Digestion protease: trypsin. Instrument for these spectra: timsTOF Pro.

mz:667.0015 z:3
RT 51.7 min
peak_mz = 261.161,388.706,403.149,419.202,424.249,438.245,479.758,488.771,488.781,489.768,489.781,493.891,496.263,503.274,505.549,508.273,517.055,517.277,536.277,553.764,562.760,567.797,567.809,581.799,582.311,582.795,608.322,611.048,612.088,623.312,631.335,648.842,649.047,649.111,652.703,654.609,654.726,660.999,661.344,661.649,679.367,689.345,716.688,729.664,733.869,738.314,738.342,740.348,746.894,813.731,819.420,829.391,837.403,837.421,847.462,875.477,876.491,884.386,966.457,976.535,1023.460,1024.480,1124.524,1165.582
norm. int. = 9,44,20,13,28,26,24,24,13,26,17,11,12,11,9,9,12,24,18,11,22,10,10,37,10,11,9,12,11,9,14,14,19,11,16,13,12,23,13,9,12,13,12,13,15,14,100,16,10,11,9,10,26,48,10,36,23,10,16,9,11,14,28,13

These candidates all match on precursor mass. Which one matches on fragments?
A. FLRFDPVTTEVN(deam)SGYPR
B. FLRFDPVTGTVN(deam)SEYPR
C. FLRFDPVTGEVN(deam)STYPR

Final answer: C, FLRFDPVTGEVN(deam)STYPR. b and y ions matched to peaks: 10 for A, 13 for B and 19 for C.

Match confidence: almost certain, 99%
Ion assignments:
  261.16 b2
  388.71 b6^2+
  419.20 y7^2+
  438.25 b7^2+
  479.76 b8-H2O^2+
  488.77 b8^2+
  508.27 b9-H2O^2+
  517.28 b9^2+
  536.28 y4
  553.76 y10-H2O^2+
  562.76 y10^2+
  581.80 b10^2+
  623.31 y5
  631.34 b11^2+
  661.00 precursor-H2O^3+
  661.34 b5-H2O
  679.37 b5
  738.34 y6
  837.40 y7
  875.48 b7
  966.46 y8
  976.54 b8
  1023.46 y9
  1124.52 y10